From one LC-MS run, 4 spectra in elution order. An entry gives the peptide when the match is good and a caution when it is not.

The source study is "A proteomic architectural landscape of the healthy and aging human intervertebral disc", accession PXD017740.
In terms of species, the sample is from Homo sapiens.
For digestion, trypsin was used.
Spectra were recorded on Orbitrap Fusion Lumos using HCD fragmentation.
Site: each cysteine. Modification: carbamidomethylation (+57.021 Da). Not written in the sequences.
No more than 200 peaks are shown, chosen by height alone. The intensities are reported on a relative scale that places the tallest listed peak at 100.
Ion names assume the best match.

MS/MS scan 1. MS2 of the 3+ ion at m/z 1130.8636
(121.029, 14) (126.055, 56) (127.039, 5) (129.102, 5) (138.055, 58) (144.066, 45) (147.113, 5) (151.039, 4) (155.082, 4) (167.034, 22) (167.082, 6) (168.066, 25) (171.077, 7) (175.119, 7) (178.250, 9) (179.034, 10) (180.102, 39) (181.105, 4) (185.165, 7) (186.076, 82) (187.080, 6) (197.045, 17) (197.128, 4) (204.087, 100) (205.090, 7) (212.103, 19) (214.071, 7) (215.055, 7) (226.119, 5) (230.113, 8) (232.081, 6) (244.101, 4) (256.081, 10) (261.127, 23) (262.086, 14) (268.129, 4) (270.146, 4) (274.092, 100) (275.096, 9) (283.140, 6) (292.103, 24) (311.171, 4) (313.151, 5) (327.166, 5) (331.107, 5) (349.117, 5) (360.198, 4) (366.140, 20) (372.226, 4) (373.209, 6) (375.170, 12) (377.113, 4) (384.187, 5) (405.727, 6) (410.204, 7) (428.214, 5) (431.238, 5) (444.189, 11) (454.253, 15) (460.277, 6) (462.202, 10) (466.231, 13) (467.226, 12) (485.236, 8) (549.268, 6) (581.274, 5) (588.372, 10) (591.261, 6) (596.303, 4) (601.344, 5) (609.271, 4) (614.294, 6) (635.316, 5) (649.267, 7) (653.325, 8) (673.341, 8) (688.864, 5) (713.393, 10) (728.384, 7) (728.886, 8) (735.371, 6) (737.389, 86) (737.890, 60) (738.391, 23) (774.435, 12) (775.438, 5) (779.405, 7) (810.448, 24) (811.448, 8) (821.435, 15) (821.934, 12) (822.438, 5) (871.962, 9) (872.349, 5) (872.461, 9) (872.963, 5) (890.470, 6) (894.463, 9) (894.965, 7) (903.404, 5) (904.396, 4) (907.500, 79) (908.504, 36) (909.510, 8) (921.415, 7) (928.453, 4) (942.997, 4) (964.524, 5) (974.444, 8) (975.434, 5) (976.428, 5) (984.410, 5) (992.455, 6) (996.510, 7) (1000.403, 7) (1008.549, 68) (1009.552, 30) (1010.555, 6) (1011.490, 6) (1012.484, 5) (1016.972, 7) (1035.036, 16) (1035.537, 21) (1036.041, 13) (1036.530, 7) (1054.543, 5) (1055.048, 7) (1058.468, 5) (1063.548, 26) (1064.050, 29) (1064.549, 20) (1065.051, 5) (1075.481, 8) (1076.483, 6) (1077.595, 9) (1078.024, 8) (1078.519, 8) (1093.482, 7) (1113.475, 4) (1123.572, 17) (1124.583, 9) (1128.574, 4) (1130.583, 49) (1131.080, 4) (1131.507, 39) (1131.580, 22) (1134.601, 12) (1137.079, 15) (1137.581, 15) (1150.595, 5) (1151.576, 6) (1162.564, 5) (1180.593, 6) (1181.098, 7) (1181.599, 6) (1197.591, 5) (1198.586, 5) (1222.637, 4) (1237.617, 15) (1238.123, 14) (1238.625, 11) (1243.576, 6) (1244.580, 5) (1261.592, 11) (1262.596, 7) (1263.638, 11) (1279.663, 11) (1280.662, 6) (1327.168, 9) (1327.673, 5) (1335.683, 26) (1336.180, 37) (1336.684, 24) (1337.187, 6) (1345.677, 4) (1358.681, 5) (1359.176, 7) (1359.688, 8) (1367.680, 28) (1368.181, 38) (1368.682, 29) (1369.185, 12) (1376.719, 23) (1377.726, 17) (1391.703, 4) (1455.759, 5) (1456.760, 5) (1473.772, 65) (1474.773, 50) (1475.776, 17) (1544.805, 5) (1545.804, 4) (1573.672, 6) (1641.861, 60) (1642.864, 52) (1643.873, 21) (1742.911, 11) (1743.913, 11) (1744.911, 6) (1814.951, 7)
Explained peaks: {"147.113": "y1 +K", "373.209": "y3 +PE", "713.393": "y6 +PSR", "810.448": "y7 +P", "405.727": "y7++", "907.500": "y8 +P", "454.253": "y8++", "1008.549": "y9 +T", "1123.572": "y10 +D", "1279.663": "y12 +GV", "1376.719": "y13 +P", "1473.772": "y14 +P", "737.389": "y14++", "1641.861": "y16 +PA", "821.435": "y16++", "1742.911": "y17 +T", "871.962": "y17++", "1035.036": "y21++", "1063.548": "y22++ +G", "1137.079": "y23++ +F", "1180.593": "y24++ +S", "1237.617": "y25++ +N", "261.127": "b2 +IM(ox)", "375.170": "b3 +N", "462.202": "b4 +S", "921.415": "b9", "992.455": "b10 +A", "1261.592": "b13 +TPA", "129.102": "y1-H2O", "890.470": "y8-NH3", "1455.759": "y14-H2O", "728.384": "y14-H2O++", "197.128": "b2-CH4SO", "311.171": "b3-CH4SO", "444.189": "b4-H2O", "591.261": "b5-H2O", "649.267": "b6-NH3", "903.404": "b9-H2O", "928.453": "b10-CH4SO", "974.444": "b10-H2O", "1075.481": "b11-H2O", "1197.591": "b13-CH4SO", "1243.576": "b13-H2O", "1391.703": "b15-CH4SO", "138.055": "ox HexNAc fragment", "144.066": "ox HexNAc fragment", "168.066": "ox HexNAc-2H2O", "186.076": "ox HexNAc-H2O", "204.087": "ox HexNAc", "274.092": "ox NeuAc-H2O", "292.103": "ox NeuAc", "366.140": "ox HexHexNAc", "1367.680": "Y0++", "155.082": "GP internal", "212.103": "SAA-H2O internal", "230.113": "SAA internal", "262.086": "M(ox)N internal", "270.146": "ATP internal", "313.151": "GPSA internal", "327.166": "PSAA internal", "331.107": "M(ox)NS-H2O internal", "349.117": "M(ox)NS internal", "428.214": "PSAAT internal", "466.231": "PPGVD internal", "187.080": "ox HexNAc-H2O isotope", "205.090": "ox HexNAc isotope", "275.096": "ox NeuAc-H2O isotope", "728.886": "y14-H2O++ isotope", "737.890": "y14++ isotope", "738.391": "y14++ 2nd isotope", "811.448": "y7 isotope", "821.934": "y16++ isotope", "822.438": "y16++ 2nd isotope", "872.461": "y17++ isotope", "872.963": "y17++ 2nd isotope", "908.504": "y8 isotope", "909.510": "y8 2nd isotope", "1009.552": "y9 isotope", "1010.555": "y9 2nd isotope", "1035.537": "y21++ isotope", "1036.041": "y21++ 2nd isotope", "1064.050": "y22++ isotope", "1064.549": "y22++ 2nd isotope", "1065.051": "y22++ 3rd isotope", "1076.483": "b11-H2O isotope", "1124.583": "y10 isotope", "1137.581": "y23++ isotope", "1181.098": "y24++ isotope", "1181.599": "y24++ 2nd isotope", "1198.586": "b13-CH4SO isotope", "1238.123": "y25++ isotope", "1238.625": "y25++ 2nd isotope", "1244.580": "b13-H2O isotope", "1262.596": "b13 isotope", "1280.662": "y12 isotope", "1368.181": "Y0++ isotope", "1368.682": "Y0++ 2nd isotope", "1369.185": "Y0++ 3rd isotope", "1377.726": "y13 isotope", "1456.760": "y14-H2O isotope", "1474.773": "y14 isotope", "1475.776": "y14 2nd isotope", "1642.864": "y16 isotope", "1643.873": "y16 2nd isotope", "1743.913": "y17 isotope", "1744.911": "y17 2nd isotope"}
Interpretation: IM(ox)NSFGPSAATPAPPGVDTPPPSRPEK, carrying O-linked sugar of composition HexNAc1Hex1NeuAc1 (+656.228 Da) at an undetermined site
Confidence: 0.90

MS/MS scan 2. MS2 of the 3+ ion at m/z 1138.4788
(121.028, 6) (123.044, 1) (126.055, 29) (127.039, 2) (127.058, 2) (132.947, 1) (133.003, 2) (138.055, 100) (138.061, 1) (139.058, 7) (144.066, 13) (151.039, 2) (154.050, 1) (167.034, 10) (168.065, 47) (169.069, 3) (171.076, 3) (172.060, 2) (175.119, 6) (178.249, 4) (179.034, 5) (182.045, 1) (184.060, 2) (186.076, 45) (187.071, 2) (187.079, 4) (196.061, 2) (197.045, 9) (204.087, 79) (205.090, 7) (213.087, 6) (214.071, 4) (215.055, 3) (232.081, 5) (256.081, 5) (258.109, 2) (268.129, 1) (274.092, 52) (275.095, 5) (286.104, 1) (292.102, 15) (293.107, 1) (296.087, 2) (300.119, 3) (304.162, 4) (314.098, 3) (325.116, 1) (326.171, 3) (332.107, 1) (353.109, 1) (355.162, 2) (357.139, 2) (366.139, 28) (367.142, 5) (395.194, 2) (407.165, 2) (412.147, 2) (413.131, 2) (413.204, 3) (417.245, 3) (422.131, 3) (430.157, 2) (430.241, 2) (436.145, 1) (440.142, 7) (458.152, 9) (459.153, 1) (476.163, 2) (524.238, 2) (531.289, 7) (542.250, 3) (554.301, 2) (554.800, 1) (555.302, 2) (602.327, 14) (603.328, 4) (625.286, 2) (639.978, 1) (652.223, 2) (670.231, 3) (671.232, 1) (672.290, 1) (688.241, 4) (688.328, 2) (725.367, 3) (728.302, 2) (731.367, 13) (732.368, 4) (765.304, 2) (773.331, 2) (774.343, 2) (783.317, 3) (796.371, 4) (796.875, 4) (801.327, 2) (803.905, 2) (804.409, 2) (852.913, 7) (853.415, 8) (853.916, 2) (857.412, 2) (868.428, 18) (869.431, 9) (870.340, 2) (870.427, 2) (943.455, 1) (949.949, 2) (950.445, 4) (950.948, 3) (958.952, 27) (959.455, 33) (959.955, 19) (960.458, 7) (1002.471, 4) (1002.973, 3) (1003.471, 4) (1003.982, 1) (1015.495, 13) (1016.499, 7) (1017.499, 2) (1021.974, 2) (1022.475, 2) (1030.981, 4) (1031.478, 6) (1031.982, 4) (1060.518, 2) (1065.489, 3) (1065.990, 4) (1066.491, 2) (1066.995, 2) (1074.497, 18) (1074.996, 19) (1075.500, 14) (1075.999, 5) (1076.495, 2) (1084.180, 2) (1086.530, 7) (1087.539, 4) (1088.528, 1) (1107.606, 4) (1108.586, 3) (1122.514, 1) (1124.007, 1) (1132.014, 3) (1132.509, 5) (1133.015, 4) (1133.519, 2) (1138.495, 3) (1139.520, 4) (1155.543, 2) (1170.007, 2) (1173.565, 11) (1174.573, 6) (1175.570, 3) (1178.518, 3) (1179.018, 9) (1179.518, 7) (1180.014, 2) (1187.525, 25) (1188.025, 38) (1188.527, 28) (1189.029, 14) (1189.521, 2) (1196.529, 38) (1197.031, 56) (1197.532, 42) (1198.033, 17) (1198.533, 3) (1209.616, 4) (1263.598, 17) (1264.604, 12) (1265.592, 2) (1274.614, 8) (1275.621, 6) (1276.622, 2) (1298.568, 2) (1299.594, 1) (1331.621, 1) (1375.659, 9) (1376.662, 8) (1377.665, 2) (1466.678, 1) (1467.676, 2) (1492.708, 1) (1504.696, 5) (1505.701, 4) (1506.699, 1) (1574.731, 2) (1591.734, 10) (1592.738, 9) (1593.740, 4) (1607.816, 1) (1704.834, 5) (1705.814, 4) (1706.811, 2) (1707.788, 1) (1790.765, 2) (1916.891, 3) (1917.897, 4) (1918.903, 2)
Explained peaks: {"175.119": "y1 +R", "304.162": "y2 +E", "417.245": "y3 +L", "531.289": "y4 +N", "602.327": "y5 +A", "731.367": "y6 +E", "868.428": "y7 +H", "1015.495": "y8 +F", "1086.530": "y9 +A", "1173.565": "y10 +S", "1274.614": "y11 +T", "1375.659": "y12 +T", "1504.696": "y13 +E", "1591.734": "y14 +S", "796.371": "y14++", "1704.834": "y15 +L", "852.913": "y15++", "1916.891": "y17 +PD", "958.952": "y17++", "1002.471": "y18++ +S", "1030.981": "y19++ +G", "1074.497": "y20++ +S", "1132.014": "y21++ +D", "476.163": "b5", "688.241": "b7 +PD", "801.327": "b8 +L", "949.949": "y17-H2O++", "950.445": "y17-NH3++", "1065.489": "y20-H2O++", "314.098": "b3-H2O", "458.152": "b5-H2O", "670.231": "b7-H2O", "783.317": "b8-H2O", "773.331": "a8", "138.055": "ox HexNAc fragment", "144.066": "ox HexNAc fragment", "168.065": "ox HexNAc-2H2O", "186.076": "ox HexNAc-H2O", "204.087": "ox HexNAc", "274.092": "ox NeuAc-H2O", "292.102": "ox NeuAc", "366.139": "ox HexHexNAc", "1196.529": "Y0++", "213.087": "PD internal", "300.119": "SPD internal", "326.171": "PDL internal", "357.139": "GSPD internal", "413.204": "SPDL internal", "139.058": "ox HexNAc fragment isotope", "169.069": "ox HexNAc-2H2O isotope", "187.079": "ox HexNAc-H2O isotope", "205.090": "ox HexNAc isotope", "275.095": "ox NeuAc-H2O isotope", "293.107": "ox NeuAc isotope", "367.142": "ox HexHexNAc isotope", "459.153": "b5-H2O isotope", "603.328": "y5 isotope", "671.232": "b7-H2O isotope", "732.368": "y6 isotope", "796.875": "y14++ isotope", "853.415": "y15++ isotope", "853.916": "y15++ 2nd isotope", "869.431": "y7 isotope", "870.427": "y7 2nd isotope", "950.948": "y17-NH3++ isotope", "959.455": "y17++ isotope", "959.955": "y17++ 2nd isotope", "960.458": "y17++ 3rd isotope", "1002.973": "y18++ isotope", "1003.471": "y18++ 2nd isotope", "1016.499": "y8 isotope", "1017.499": "y8 2nd isotope", "1031.478": "y19++ isotope", "1031.982": "y19++ 2nd isotope", "1065.990": "y20-H2O++ isotope", "1066.491": "y20-H2O++ 2nd isotope", "1066.995": "y20-H2O++ 3rd isotope", "1074.996": "y20++ isotope", "1075.500": "y20++ 2nd isotope", "1075.999": "y20++ 3rd isotope", "1087.539": "y9 isotope", "1132.509": "y21++ isotope", "1133.015": "y21++ 2nd isotope", "1133.519": "y21++ 3rd isotope", "1174.573": "y10 isotope", "1175.570": "y10 2nd isotope", "1197.031": "Y0++ isotope", "1197.532": "Y0++ 2nd isotope", "1198.033": "Y0++ 3rd isotope", "1275.621": "y11 isotope", "1276.622": "y11 2nd isotope", "1376.662": "y12 isotope", "1377.665": "y12 2nd isotope", "1505.701": "y13 isotope", "1506.699": "y13 2nd isotope", "1592.738": "y14 isotope", "1593.740": "y14 2nd isotope", "1917.897": "y17 isotope", "1918.903": "y17 2nd isotope"}
Interpretation: EDSGSPDLSETTSAFHEANLER with O-linked sugar of composition HexNAc2Hex2NeuAc1 (+1021.360 Da) (unlocalised)
Confidence: 0.90

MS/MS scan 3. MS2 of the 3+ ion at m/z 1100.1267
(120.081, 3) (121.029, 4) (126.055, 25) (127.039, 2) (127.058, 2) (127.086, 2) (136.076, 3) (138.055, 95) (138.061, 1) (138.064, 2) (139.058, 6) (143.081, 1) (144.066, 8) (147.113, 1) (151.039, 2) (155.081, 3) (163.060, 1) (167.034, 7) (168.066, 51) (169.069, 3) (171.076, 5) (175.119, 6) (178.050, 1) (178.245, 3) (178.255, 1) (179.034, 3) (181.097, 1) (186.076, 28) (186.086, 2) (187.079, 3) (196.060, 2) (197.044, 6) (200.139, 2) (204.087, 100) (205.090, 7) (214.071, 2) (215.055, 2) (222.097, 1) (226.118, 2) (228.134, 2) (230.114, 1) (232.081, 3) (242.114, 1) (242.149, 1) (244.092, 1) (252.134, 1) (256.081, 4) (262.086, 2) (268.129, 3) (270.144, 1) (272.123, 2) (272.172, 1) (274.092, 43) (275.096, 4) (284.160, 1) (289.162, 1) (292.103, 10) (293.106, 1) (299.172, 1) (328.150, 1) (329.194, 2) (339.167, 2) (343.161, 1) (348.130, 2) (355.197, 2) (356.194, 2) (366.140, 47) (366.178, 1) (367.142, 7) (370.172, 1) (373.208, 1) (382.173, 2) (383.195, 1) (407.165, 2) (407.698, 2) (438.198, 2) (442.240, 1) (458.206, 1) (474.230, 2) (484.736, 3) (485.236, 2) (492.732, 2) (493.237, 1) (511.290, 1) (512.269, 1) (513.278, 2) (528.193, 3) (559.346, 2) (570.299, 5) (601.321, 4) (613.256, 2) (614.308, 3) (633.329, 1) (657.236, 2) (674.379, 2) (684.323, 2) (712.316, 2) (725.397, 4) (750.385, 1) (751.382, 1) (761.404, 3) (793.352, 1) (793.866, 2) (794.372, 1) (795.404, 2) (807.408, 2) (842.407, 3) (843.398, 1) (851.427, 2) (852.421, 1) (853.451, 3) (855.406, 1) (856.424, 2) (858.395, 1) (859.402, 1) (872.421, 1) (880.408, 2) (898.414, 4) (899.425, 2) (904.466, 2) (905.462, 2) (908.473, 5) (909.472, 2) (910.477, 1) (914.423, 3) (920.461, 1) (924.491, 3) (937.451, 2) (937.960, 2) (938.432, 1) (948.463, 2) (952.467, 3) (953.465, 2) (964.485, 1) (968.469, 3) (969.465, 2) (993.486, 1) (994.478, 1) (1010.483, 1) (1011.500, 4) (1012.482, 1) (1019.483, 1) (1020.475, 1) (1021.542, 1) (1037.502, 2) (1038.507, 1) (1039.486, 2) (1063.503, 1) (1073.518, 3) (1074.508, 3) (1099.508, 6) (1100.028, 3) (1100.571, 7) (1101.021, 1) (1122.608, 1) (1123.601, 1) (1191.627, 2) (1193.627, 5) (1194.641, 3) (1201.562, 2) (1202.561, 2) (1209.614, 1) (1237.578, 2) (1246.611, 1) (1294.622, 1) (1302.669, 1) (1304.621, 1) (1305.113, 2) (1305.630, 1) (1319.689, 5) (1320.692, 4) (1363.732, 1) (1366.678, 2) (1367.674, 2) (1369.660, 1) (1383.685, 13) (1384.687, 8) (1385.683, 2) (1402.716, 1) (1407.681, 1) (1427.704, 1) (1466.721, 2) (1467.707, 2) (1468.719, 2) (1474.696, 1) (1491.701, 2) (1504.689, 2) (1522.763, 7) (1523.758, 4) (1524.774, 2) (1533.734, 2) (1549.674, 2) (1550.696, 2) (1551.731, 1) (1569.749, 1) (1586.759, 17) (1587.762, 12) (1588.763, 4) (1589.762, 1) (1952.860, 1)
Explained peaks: {"559.346": "y5", "674.379": "y6 +D", "761.404": "y7 +S", "908.473": "y8 +F", "262.086": "b2 +NM(ox)", "1037.502": "b9", "1237.578": "b11 +AE", "1020.475": "b9-NH3", "138.055": "ox HexNAc fragment", "144.066": "ox HexNAc fragment", "168.066": "ox HexNAc-2H2O", "186.076": "ox HexNAc-H2O", "204.087": "ox HexNAc", "274.092": "ox NeuAc-H2O", "292.103": "ox NeuAc", "366.140": "ox HexHexNAc", "528.193": "ox Hex2HexNAc", "657.236": "ox HexHexNAcNeuAc", "1383.685": "Y0", "1586.759": "Y1", "120.081": "Imm-F", "139.058": "ox HexNAc fragment isotope", "169.069": "ox HexNAc-2H2O isotope", "187.079": "ox HexNAc-H2O isotope", "205.090": "ox HexNAc isotope", "275.096": "ox NeuAc-H2O isotope", "293.106": "ox NeuAc isotope", "367.142": "ox HexHexNAc isotope", "909.472": "y8 isotope", "910.477": "y8 2nd isotope", "1038.507": "b9 isotope", "1384.687": "Y0 isotope", "1385.683": "Y0 2nd isotope", "1587.762": "Y1 isotope", "1588.763": "Y1 2nd isotope", "1589.762": "Y1 3rd isotope"}
Interpretation: N(HexNAc4Hex5NeuAc1)M(ox)TLFSDLVAEK via the M+1 peak
Confidence: 0.90
Modified residues: an N-glycan of composition HexNAc4Hex5NeuAc1 on N1 and oxidation on M2; Chemical formula: C133H217N19O74S; Explained intensity: 58%; Protein match: Collagen alpha-2(VI) chain (COL6A2, P12110); Protein positions: 785-796

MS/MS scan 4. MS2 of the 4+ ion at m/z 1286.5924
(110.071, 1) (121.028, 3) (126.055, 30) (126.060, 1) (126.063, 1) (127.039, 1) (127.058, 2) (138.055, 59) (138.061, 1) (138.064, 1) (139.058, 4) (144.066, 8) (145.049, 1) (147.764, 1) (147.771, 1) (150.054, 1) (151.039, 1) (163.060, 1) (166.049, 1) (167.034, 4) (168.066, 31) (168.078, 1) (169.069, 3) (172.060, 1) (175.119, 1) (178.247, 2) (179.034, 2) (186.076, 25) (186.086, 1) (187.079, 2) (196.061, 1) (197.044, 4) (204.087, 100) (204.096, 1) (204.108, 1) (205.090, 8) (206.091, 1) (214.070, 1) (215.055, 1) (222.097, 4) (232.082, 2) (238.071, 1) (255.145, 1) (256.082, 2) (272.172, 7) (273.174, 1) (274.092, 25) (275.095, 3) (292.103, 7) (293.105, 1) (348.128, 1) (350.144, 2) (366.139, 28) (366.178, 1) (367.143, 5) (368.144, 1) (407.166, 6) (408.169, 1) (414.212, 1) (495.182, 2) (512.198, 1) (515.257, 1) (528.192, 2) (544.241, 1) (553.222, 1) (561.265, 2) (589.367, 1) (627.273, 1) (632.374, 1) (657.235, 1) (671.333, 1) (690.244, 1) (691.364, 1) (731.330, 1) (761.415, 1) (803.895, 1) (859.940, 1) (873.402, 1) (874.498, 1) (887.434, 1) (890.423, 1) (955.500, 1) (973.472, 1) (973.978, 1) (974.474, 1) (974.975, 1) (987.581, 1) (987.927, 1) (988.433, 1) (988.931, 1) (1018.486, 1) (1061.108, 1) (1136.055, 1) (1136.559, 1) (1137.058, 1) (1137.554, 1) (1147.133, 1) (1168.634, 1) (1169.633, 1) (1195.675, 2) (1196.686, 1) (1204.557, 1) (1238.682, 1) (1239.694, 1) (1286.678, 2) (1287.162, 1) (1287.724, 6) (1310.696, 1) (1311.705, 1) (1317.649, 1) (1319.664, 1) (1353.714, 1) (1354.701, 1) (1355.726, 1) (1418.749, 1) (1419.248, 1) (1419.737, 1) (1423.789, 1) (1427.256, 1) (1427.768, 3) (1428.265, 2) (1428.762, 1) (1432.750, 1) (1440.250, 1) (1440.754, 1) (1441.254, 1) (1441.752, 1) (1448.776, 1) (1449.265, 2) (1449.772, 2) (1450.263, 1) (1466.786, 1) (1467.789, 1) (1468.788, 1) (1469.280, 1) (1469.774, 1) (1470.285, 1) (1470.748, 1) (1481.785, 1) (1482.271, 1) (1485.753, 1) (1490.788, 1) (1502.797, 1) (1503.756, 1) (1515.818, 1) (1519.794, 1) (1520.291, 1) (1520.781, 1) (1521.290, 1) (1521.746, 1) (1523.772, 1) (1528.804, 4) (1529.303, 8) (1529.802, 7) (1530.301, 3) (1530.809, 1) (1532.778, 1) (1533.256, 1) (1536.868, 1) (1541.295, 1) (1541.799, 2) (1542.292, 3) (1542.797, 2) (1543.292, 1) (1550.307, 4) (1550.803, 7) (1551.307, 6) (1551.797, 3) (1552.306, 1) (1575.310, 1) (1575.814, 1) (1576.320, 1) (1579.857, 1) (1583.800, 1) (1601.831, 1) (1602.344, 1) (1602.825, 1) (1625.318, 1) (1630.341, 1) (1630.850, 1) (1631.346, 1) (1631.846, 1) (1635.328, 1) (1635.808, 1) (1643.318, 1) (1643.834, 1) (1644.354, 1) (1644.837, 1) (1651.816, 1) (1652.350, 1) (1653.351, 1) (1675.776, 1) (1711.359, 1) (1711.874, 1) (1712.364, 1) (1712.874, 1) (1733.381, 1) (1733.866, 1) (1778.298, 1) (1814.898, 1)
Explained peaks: none
Interpretation: no peptide assigned